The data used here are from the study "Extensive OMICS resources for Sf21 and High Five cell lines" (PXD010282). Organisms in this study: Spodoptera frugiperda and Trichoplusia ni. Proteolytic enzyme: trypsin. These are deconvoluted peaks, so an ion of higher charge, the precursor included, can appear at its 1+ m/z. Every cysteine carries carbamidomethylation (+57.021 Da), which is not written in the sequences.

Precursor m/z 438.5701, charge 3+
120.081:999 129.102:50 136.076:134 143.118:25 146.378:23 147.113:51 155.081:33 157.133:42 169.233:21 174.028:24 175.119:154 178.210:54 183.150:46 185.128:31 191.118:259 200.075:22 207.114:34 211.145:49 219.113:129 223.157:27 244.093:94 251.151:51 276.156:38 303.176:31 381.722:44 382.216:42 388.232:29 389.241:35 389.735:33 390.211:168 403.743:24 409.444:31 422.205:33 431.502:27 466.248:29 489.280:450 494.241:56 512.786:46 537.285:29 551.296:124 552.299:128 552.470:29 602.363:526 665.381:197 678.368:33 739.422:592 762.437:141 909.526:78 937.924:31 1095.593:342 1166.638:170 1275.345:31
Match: FAADGLHLVSGAR - 0.99
Modifications: none; Elemental formula: C58H92N18O17; Theoretical neutral mass: 1312.6888 Da; Precursor error: -0.2 ppm; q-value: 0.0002; From protein: WD repeat-containing protein 79 (LOC113495551, A0A7E5VP87); Location: 270-282; Taxon: Trichoplusia ni; Observed mass: 1312.688 Da
Fragment ions:
mz,ion
175.12,y1
303.18,y3
390.21,y4
489.28,y5
602.36,y6
739.42,y7
909.53,y9
512.79,y10 2+
1095.59,y11
1166.64,y12
219.11,b2
191.12,a2
223.16,LH-CO internal
244.09,ADG internal
251.15,LH internal
120.08,imm(F)